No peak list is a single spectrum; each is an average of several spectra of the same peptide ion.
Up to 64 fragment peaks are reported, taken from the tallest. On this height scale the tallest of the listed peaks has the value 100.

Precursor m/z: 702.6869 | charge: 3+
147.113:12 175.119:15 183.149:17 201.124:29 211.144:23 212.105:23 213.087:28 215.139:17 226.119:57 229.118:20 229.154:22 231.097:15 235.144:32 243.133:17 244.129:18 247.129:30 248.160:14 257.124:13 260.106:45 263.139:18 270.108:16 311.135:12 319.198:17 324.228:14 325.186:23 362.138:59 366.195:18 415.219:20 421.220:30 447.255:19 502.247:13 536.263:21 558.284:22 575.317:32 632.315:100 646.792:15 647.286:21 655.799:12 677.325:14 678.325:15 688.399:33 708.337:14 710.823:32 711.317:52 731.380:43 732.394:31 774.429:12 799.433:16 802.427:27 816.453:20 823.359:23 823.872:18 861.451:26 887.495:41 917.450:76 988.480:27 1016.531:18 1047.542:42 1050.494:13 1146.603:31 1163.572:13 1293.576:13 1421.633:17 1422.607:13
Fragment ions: [(147.113, "y1 +K"), (248.160, "y2 +T"), (319.198, "y3 +A"), (447.255, "y4 +Q"), (575.317, "y5 +Q"), (688.399, "y6 +I"), (421.220, "b3 +RYT"), (632.315, "b5 +PN"), (731.380, "b6 +V"), (366.195, "b6(2+)"), (802.427, "b7 +A"), (917.450, "b8 +D"), (988.480, "b9 +A"), (558.284, "y5-NH3"), (799.433, "y7-H2O"), (536.263, "b10-H2O(2+)"), (774.429, "a7"), (732.394, "b6 isotope")]
First choice: RYTPNVADATEAQ(deam)IQQATK, probable
Molecular formula: C89H144N26O33
Explained intensity: 34%
Protein's organism: Escherichia coli
Residues the ladder does not order: R1-T3, P4-N5, T10-Q13

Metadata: In terms of species, the sample is from Escherichia coli. Peptide fragmentation: HCD.